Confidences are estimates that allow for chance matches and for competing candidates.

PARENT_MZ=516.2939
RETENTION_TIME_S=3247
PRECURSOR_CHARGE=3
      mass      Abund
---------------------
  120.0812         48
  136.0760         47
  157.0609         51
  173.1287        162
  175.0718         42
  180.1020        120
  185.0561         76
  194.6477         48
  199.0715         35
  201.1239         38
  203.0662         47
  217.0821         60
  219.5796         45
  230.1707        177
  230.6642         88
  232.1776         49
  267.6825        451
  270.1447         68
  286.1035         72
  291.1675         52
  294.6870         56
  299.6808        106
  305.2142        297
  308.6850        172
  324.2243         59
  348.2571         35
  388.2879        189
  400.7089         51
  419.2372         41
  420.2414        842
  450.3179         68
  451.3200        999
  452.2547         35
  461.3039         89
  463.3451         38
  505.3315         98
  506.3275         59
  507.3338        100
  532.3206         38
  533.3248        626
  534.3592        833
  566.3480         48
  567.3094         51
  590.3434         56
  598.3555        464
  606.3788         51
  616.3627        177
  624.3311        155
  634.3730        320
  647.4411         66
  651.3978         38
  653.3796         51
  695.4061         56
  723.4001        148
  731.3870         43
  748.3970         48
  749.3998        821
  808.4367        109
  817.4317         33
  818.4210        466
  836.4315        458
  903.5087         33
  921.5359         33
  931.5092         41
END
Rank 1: [TMTpro]-DLTDSLM[Oxidation]K[TMTpro] (99%)
Error: +1.9 ppm | From protein: Actin-7 (ACT7, P53492)
Identified fragments: 173.1287 int(SL-CO) | 175.0718 int(DS-CO) | 185.0561 int(DS-H2O) | 199.0715 int(TD-H2O) | 201.1239 int(SL) | 203.0662 int(DS) | 217.0821 int(TD) | 267.6825 y2-CH4SO++ | 291.1675 y2-NH3++ | 299.6808 y2++ | 305.2142 intact tag | 420.2414 b1 | 451.3200 y1 | 505.3315 a2 | 533.3248 b2 | 534.3592 y2-CH4SO | 598.3555 y2 | 606.3788 a3 | 616.3627 b3-H2O | 634.3730 b3 | 647.4411 y3-CH4SO | 731.3870 b4-H2O | 749.3998 b4 | 808.4367 a5 | 818.4210 b5-H2O | 836.4315 b5 | 931.5092 b6-H2O

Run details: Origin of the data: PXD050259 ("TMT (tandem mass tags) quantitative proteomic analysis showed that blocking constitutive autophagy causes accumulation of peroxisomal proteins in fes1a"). Sample species: Arabidopsis thaliana. Nine-day-old seedlings were lysed in SDT buffer, digested with trypsin by FASP, and 100 µg peptides per sample were TMT-labelled. The pooled peptides were fractionated and analysed by LC-MS/MS on a Q Exactive HF. Sample details: material: seedlings; medium: MS solid medium. Protease for the digest: trypsin. Setup: Q Exactive HF, HCD.